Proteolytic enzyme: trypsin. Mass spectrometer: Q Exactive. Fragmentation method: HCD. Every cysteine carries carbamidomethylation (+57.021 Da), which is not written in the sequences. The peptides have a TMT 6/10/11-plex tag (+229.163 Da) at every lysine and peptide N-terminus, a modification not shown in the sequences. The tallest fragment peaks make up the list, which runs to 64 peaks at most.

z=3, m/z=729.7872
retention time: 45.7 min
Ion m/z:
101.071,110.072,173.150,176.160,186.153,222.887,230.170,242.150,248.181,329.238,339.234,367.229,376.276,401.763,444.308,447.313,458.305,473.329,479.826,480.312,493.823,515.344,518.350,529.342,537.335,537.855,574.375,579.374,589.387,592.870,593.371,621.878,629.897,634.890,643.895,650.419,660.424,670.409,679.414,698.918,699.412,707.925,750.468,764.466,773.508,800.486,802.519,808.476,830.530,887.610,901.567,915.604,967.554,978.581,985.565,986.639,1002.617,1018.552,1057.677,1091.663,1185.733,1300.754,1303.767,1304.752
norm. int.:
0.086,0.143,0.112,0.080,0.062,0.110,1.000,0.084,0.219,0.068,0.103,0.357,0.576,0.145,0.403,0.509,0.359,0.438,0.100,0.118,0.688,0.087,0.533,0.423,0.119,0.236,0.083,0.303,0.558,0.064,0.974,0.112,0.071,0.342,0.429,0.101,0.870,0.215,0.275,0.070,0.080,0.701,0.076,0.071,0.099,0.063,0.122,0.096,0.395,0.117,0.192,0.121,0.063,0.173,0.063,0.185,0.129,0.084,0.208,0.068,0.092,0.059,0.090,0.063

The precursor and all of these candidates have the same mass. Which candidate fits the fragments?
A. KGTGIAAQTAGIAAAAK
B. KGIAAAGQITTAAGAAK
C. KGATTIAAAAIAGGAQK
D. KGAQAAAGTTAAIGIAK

It's A: KGTGIAAQTAGIAAAAK. b and y ions that find a matching peak: 23 for A, 3 for B, 1 for C and 2 for D.

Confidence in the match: high
Assignments:
376.276: y1
447.313: y2
518.350: y3
589.387: y4
660.424: y5
773.508: y6
830.530: y7
901.567: y8
1002.617: y9
802.519: b4
401.763: b4 2+
915.604: b5
458.305: b5 2+
986.639: b6
493.823: b6 2+
1057.677: b7
529.342: b7 2+
1185.733: b8
593.371: b8 2+
643.895: b9 2+
679.414: b10 2+
707.925: b11 2+
764.466: b12 2+
634.890: b9-H2O 2+
670.409: b10-H2O 2+
698.918: b11-H2O 2+
699.412: b11-NH3 2+
887.610: a5
242.150: int(GIA)
101.071: imm. Q
230.170: tag ion